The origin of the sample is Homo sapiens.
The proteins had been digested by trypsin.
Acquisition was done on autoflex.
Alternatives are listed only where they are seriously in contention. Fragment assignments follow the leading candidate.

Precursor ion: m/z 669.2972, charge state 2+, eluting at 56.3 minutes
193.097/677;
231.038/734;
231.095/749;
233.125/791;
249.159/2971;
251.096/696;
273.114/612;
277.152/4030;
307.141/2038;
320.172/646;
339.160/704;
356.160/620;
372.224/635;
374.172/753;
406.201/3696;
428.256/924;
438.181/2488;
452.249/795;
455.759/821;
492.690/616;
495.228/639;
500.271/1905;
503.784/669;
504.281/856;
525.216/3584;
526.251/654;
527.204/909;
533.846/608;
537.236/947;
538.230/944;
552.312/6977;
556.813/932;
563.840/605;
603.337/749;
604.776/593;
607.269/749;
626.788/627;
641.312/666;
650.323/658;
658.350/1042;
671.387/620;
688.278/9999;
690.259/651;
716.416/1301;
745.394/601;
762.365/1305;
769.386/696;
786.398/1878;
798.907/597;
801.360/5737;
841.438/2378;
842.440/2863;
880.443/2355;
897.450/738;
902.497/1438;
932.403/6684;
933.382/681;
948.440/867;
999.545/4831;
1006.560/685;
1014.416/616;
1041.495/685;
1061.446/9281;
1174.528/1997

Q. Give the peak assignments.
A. 688.278 -> y5, 1061.446 -> y8, 932.403 -> y7, 801.360 -> y6, 277.152 -> b2, 406.201 -> b3, 525.216 -> y4, 249.159 -> a2, 438.181 -> y3, 307.141 -> y2, 1174.528 -> y9, 537.236 -> b4, 374.172 -> LEM internal, 650.323 -> b5, 495.228 -> MIYS internal, 356.160 -> LEM-H2O internal

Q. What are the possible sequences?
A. YLEMIYSMC[Carbamidomethyl]K (0.99)

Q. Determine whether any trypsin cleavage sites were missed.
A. No.